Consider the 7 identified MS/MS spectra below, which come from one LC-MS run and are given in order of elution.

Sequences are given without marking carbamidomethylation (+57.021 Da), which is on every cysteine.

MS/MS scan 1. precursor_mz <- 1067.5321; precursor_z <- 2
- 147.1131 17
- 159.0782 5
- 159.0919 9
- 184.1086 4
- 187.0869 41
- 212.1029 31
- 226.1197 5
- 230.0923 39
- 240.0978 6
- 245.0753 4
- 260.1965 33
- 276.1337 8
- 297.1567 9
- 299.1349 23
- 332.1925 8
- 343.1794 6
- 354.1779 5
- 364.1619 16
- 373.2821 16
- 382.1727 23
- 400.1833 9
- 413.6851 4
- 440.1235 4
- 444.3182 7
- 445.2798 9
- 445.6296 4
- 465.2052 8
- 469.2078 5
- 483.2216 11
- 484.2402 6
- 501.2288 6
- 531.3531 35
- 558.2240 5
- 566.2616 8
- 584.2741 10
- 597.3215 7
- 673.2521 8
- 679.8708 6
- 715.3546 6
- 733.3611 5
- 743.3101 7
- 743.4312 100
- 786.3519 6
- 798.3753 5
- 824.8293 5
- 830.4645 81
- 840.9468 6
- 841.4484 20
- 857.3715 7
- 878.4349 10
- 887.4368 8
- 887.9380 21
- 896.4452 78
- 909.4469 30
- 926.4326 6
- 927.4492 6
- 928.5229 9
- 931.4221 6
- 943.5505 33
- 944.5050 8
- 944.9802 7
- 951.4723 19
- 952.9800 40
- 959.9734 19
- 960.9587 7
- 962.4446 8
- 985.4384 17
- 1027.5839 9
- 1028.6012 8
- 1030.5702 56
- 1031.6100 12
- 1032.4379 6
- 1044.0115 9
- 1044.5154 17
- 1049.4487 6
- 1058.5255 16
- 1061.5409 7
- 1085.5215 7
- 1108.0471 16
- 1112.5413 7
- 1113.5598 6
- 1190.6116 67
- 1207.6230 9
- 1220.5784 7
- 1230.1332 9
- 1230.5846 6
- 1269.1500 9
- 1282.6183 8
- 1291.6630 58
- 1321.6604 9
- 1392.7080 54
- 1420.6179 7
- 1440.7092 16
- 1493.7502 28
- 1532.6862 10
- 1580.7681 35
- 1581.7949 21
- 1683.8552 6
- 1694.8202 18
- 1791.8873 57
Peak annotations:
y1 147.11
SA internal 159.08
immonium W 159.09
PN-CO internal 184.11
PN internal 212.10
b1 230.09
y2 260.20
PNS internal 299.13
b2 343.18
y3 373.28
PNST internal 400.18
y4 444.32
PDSAI internal 484.24
PNSTT internal 501.23
y5 531.35
PDSAIL internal 597.32
y7 743.43
y8 830.46
y17-H2O^2+ 887.44
y17-NH3^2+ 887.94
y17^2+ 896.45
b8-H2O 926.43
y9 943.55
y18^2+ 952.98
y10 1030.57
p-H2O^2+ 1058.53
y11 1190.61
y12 1291.66
y13 1392.71
y14 1493.75
y15 1580.77
y16 1694.82
y17 1791.89
Suggested sequence: (+43.01)-WLPNSTTTCSLSPDSAILK
Probability: 99%

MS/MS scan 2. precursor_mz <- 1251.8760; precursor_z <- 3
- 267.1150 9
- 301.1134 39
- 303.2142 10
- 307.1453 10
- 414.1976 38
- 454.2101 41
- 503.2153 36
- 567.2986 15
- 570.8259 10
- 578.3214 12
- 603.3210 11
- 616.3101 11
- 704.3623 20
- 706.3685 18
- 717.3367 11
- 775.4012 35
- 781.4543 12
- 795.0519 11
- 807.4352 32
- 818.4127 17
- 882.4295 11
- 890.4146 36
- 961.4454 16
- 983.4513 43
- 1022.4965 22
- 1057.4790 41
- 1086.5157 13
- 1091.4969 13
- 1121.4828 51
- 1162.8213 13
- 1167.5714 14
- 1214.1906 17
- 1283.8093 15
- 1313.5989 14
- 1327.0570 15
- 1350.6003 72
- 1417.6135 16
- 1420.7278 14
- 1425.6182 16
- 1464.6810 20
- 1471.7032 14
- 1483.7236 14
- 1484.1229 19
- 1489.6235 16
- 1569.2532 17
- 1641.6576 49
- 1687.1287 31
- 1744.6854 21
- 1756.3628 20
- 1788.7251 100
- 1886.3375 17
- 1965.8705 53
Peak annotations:
b3 301.11
y2 307.15
b4 414.20
y3 454.21
PFEE internal 503.22
y4 567.30
y5 704.36
y6 775.40
y7 890.41
y8 961.45
y16^2+ 983.45
y9 1121.48
y11 1350.60
b13 1641.66
b14 1788.73
y16 1965.87
Suggested sequence: DGQLIECRCCYGEFPFEELTQCADAHLFCK
Probability: 90%

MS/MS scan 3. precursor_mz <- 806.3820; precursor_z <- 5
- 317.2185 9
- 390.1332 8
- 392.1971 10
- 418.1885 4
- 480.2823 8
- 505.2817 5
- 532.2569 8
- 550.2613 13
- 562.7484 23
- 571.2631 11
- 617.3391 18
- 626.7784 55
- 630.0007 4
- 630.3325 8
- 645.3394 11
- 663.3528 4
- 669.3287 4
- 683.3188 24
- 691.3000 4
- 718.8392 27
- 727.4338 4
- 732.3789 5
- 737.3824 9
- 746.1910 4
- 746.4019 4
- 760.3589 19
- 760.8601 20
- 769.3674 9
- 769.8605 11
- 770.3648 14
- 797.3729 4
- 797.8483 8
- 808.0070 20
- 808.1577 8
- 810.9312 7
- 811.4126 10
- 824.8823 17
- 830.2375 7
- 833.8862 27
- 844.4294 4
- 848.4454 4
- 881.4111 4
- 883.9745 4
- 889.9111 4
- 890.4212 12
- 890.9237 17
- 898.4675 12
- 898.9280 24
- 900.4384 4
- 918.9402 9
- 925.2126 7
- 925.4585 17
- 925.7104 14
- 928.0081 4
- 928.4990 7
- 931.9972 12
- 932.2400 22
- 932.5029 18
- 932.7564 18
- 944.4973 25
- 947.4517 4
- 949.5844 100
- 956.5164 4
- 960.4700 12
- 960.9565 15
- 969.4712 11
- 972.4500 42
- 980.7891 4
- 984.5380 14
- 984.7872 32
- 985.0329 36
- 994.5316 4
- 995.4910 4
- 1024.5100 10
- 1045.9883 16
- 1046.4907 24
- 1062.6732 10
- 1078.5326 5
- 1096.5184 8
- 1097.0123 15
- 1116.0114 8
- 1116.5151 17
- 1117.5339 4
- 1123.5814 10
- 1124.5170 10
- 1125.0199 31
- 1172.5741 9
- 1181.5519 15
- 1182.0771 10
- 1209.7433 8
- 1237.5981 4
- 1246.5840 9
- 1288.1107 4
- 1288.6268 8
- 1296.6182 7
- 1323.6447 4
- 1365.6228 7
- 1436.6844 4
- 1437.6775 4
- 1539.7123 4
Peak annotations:
y3 317.22
EEM internal 390.13
b11^3+ 418.19
y4 480.28
b10^2+ 562.75
y5 617.34
b11^2+ 626.78
b12^2+ 683.32
b6 691.30
b13^2+ 718.84
y6 732.38
b14-H2O^2+ 760.36
b14-NH3^2+ 760.86
b14^2+ 769.37
y12^2+ 770.36
b15-H2O^2+ 824.88
b15^2+ 833.89
b16-H2O^2+ 881.41
y14-H2O^2+ 889.91
b16^2+ 890.42
b16^2+ iso1 890.92
y14^2+ 898.93
b17^2+ 918.94
b18-H2O^2+ 960.47
b18-NH3^2+ 960.96
b18^2+ 969.47
y15^2+ 972.45
y16^2+ 1045.99
y16^2+ iso1 1046.49
y17^2+ 1096.52
y17^2+ iso1 1097.01
y18-H2O^2+ 1116.01
b20^2+ 1116.52
y18^2+ 1125.02
y19-H2O^2+ 1172.57
y19^2+ 1181.55
y21-NH3^2+ 1288.11
y21^2+ 1296.62
b12 1365.62
b13 1436.68
b13 iso1 1437.68
y12 1539.71
Suggested sequence: PFGHDHFSAQQLATELGTFFQEEEMYRVDHYLGK
Probability: 99%

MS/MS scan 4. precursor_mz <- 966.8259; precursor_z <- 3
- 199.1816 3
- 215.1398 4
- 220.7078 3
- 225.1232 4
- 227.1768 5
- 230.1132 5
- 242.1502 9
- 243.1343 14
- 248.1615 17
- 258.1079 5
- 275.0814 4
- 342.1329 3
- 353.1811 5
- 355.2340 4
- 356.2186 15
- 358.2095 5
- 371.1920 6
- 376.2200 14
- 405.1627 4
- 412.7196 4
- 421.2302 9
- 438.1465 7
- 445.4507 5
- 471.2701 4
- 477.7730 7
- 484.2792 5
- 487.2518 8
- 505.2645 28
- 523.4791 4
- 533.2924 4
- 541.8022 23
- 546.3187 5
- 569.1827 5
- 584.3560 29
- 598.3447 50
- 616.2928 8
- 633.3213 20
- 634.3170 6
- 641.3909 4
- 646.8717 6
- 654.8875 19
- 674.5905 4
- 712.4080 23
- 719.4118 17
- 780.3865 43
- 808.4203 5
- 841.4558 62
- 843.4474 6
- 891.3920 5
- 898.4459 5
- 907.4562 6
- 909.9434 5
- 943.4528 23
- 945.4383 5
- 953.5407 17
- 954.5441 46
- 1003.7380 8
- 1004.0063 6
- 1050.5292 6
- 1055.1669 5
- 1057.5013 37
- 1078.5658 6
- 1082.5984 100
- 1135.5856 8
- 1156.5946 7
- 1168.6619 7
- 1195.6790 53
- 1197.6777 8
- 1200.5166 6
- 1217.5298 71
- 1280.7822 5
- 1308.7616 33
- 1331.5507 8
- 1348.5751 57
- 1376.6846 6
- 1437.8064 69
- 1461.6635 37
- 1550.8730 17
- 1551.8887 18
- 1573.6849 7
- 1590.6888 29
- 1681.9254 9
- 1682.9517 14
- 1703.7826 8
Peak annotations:
LL-CO internal 199.18
EL-CO internal 215.14
EL-H2O internal 225.12
LL internal 227.18
QT internal 230.11
LQ internal 242.15
EL internal 243.13
y2 248.16
QE internal 258.11
CN internal 275.08
LQE-H2O internal 353.18
LQL internal 355.23
LLE internal 356.22
y3-H2O 358.21
LQE internal 371.19
y3 376.22
IMC internal 405.16
b7-NH3^2+ 412.72
b7^2+ 421.23
CNY internal 438.15
b4 471.27
b8^2+ 477.77
LQEL internal 484.28
y4-H2O 487.25
y4 505.26
b9-NH3^2+ 533.29
b9^2+ 541.80
MCNY internal 569.18
b5 584.36
b10^2+ 598.34
y5-NH3 616.29
y5 633.32
b11^2+ 654.89
b6 712.41
b12^2+ 719.41
y6 780.39
b7 841.46
y7 943.45
b8 954.54
y8 1057.50
b9 1082.60
b10 1195.68
y9-NH3 1200.52
y9 1217.53
b11 1308.76
y10-NH3 1331.55
y10 1348.58
b22^2+ 1376.68
b12 1437.81
y11 1461.66
b13 1550.87
b13 iso1 1551.89
y12-NH3 1573.68
y12 1590.69
b14 1681.93
y13 1703.78
Suggested sequence: RLNSLQELQLLEIMCNYFQEQTK
Probability: 99%

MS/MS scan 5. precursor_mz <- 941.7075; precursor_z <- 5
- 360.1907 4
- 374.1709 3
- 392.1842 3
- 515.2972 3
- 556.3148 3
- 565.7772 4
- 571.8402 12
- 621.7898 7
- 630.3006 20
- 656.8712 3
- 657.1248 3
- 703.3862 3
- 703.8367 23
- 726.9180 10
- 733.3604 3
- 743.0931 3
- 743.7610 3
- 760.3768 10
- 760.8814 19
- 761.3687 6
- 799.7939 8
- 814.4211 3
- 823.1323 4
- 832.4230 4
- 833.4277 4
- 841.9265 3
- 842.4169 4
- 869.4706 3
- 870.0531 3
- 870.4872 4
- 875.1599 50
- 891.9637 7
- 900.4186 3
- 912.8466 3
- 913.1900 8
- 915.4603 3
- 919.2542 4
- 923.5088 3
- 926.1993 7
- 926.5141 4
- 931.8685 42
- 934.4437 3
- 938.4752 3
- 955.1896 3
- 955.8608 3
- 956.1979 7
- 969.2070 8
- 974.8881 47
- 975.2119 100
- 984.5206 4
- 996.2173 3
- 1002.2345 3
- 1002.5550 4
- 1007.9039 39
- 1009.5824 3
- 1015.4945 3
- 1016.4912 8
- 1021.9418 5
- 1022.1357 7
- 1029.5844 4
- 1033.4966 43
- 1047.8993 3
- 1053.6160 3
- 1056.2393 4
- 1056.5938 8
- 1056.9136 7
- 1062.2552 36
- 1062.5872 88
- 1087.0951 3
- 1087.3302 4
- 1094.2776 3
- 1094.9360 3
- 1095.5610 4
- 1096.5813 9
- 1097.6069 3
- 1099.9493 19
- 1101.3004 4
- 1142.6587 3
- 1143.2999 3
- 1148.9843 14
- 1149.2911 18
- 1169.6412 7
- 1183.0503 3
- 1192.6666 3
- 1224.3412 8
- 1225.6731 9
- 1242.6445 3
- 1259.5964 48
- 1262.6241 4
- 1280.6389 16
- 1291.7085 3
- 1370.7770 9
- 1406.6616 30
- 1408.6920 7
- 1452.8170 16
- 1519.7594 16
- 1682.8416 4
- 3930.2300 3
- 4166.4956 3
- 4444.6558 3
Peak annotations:
b3 360.19
PEF internal 374.17
YVE internal 392.18
b5 556.31
b6 703.39
PYPVFE internal 733.36
y18^3+ 743.09
y20^3+ 799.79
b7-H2O 814.42
b7 832.42
b7 iso1 833.43
y22^3+ 875.16
y23^3+ 912.85
y24^3+ 931.87
y25^3+ 974.89
y26^3+ 1007.90
b9-H2O 1015.49
b9-NH3 1016.49
b9 1033.50
y17-H2O^2+ 1056.59
y27^3+ 1062.26
y27^3+ iso1 1062.59
y28^3+ 1099.95
y29^3+ 1148.98
y31^3+ 1224.34
b11 1259.60
b12 1406.66
y25-H2O^2+ 1452.82
b13 1519.76
b14 1682.84
Suggested sequence: VPYPVFESNPEFLYVEGLPEGIPFRSPTWFGIPRLERIVR as its M+1 isotope
Probability: 90%

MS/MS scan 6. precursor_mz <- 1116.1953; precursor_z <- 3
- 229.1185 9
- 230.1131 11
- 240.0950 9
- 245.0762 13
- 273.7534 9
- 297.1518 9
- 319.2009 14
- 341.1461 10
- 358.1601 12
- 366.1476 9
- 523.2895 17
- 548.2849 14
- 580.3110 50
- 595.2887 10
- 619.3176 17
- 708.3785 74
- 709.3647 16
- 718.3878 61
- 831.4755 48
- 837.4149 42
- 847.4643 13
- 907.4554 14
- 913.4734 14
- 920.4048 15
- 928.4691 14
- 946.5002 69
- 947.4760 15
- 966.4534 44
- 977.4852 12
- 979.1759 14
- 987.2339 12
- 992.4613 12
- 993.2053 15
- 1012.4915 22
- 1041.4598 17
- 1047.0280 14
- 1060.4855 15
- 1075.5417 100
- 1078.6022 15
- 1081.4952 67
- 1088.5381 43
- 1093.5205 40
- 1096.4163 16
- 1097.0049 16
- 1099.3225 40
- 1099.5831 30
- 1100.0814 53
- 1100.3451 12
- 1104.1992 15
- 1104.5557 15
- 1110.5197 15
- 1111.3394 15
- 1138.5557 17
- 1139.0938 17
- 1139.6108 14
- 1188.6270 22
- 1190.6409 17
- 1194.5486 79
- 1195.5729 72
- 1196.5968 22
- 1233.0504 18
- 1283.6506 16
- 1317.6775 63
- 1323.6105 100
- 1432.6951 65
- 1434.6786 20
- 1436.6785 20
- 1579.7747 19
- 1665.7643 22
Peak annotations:
VE internal 229.12
DE internal 245.08
y3 319.20
LDE internal 358.16
y5 523.29
b4 548.28
y6 580.31
b5 619.32
y8 708.38
b6 718.39
b7 831.48
y9 837.41
b8 946.50
y10 966.45
b9 1075.54
y11 1081.50
b10 1188.63
y12 1194.55
b11 1317.68
y13 1323.61
b12 1432.70
y14 1436.68
b13 1579.77
y16 1665.76
Suggested sequence: RVEYAVLDELEDFTDNLELDEEGAGGFTAK as its M+1 isotope
Probability: 90%

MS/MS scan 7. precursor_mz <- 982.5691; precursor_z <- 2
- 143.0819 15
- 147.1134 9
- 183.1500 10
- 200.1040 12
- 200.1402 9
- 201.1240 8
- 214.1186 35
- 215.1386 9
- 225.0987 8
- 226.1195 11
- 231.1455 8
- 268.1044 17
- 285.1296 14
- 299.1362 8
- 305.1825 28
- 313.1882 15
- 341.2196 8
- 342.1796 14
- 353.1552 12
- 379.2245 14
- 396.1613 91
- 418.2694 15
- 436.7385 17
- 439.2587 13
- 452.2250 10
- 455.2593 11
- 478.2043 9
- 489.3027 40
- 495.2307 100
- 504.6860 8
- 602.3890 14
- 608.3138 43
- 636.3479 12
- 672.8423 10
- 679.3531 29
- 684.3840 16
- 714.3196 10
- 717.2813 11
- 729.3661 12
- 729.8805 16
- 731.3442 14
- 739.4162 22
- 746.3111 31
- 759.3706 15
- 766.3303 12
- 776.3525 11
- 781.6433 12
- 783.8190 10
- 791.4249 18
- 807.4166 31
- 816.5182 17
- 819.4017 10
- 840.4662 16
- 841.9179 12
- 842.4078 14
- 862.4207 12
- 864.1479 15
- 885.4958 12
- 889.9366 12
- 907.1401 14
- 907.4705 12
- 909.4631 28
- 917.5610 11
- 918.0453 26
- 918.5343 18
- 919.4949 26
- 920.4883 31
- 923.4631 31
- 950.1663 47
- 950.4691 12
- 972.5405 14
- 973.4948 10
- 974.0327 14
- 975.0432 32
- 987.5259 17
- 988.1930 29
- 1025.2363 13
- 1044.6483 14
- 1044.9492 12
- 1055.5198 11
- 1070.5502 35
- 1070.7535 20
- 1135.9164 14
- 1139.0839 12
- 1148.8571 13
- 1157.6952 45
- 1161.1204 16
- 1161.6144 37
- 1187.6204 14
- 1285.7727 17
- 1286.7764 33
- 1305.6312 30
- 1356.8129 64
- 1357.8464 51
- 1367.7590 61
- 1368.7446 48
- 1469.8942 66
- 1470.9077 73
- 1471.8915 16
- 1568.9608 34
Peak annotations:
y1 147.11
b2 268.10
y3 305.18
LAQ internal 313.19
QVL internal 341.22
b3 396.16
y4 418.27
b4-NH3 478.20
y5 489.30
b4 495.23
y6 602.39
b5 608.31
b6 679.35
b7 807.42
y8 816.52
b8 920.49
y12 1285.77
y13 1356.81
y14 1469.89
y14 iso1 1470.91
y15 1568.96
Suggested sequence: (+43.01)-SHQVLAQLLDTLLAIGTK
Probability: 90%

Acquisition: Species: Homo sapiens. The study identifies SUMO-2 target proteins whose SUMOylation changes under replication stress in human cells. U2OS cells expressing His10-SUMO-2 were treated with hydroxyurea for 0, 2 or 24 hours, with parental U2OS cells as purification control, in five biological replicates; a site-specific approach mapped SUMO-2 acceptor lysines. Sample details: strain: U2OS; treatment: hydroxyurea; time: 24 h; extract: His10-SUMO-2 conjugate purification (denaturing). Proteins were subjected to digestion with trypsin. Fragmented using HCD.